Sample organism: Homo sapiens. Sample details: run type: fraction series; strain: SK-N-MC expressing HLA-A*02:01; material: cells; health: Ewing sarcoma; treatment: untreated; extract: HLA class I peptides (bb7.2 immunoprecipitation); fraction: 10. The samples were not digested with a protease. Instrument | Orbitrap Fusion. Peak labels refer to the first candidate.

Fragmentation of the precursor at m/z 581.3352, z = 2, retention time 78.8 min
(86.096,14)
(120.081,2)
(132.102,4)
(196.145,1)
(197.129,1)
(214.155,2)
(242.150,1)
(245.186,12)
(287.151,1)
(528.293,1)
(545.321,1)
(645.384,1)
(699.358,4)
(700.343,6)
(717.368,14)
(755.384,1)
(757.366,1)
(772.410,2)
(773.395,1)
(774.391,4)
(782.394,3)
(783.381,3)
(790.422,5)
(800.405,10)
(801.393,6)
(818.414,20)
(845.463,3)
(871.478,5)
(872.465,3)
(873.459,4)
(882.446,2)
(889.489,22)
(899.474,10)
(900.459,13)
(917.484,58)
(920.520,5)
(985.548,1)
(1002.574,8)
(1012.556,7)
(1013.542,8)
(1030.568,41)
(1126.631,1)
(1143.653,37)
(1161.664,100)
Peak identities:
132.102,y1
245.186,y2
920.520,y8
242.150,b2
545.321,b4
717.368,b6
818.414,b7
917.484,b8
1030.568,b9
528.293,b4-NH3
699.358,b6-H2O
700.343,b6-NH3
800.405,b7-H2O
801.393,b7-NH3
899.474,b8-H2O
900.459,b8-NH3
1012.556,b9-H2O
1013.542,b9-NH3
214.155,a2
790.422,a7
889.489,a8
1002.574,a9
1161.664,p
86.096,imm. L/I
120.081,imm. F
Likeliest peptide: QLFRGDTVLL
Confidence in the match: 99%
PTMs: none; Formula: C53H88N14O15; Bonds covered: 6 of 9; Protein: Transitional endoplasmic reticulum ATPase (VCP, P55072); Residues: 50-59; Taxon: Homo sapiens; Order not shown by the fragments: Q1-L2, F3-R4, G5-D6